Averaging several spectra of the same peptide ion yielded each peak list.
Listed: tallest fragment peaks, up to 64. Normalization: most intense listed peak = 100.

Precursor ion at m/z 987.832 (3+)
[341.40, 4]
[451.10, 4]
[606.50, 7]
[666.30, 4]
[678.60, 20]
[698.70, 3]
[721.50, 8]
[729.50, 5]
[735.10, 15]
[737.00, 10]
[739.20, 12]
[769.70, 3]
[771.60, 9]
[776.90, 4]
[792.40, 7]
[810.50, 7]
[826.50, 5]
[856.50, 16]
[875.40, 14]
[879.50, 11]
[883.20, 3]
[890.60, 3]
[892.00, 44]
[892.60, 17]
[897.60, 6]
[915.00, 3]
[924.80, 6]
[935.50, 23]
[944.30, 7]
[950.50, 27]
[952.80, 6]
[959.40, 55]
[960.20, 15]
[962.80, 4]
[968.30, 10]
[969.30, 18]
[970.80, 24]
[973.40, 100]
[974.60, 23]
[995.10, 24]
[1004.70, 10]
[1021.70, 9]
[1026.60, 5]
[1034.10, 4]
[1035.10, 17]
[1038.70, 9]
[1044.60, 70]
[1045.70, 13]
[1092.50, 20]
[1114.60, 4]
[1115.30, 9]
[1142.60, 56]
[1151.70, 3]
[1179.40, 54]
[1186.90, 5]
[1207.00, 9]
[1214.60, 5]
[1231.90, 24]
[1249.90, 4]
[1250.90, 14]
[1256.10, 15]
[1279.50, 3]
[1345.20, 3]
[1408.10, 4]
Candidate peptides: {"E[Glu->pyro-Glu]LLLNIGSAGAASAPTAAGAGAAAPAEAAEEEK": "90%"}
Mods: cyclisation to pyroglutamate on E1; Matched intensity: 70%; Backbone bonds with an ion: 14 of 32; From protein: Large ribosomal subunit protein P1C (rpp103, Q9UU78); Organism: Schizosaccharomyces pombe; Order not shown by the fragments: E1-L4, N5-I6, G7-A9, P15-A22, P25-A28
Identified fragments:
451.10: b4
678.60: b6
856.50: y19++
875.40: b9-H2O
879.50: b21-H2O++
892.00: y20++
915.00: b22-H2O++
935.50: y21++
950.50: b10
959.40: b23++
970.80: y22++
973.40: y9
974.60: y9 iso1
995.10: b24++
1021.70: b11
1035.10: y24++
1044.60: y10
1045.70: y10 iso1
1092.50: b12
1115.30: y11
1142.60: y27++
1151.70: a13
1179.40: b28++
1214.60: b29++
1256.10: y29++
1408.10: b32++

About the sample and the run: Species: Schizosaccharomyces pombe. Fragmentation was carried out by CID. Expect fragment mass errors of up to 0.5 m/z.